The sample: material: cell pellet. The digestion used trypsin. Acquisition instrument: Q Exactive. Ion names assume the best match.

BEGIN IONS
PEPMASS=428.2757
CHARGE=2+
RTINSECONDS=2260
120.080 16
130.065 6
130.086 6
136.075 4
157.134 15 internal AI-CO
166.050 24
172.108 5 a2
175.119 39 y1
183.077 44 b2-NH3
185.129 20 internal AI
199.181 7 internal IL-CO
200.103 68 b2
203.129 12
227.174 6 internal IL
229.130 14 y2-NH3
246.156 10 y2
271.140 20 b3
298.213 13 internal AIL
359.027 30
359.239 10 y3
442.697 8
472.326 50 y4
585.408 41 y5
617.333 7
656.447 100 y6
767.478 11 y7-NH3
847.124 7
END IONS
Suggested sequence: AQAILLAR (99%)
Chemical formula: C38H70N12O10 | Precursor error: +3.6 ppm | Matched intensity: 79% | Backbone bonds with an ion: 6 of 7 | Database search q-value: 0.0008 | Protein: Uncharacterized protein (HMPREF9195_00406, A0AA87NSL6) | Location: 359-366 | Precursor neutral mass: 854.537 Da | Stretches of unproven order: A1-Q2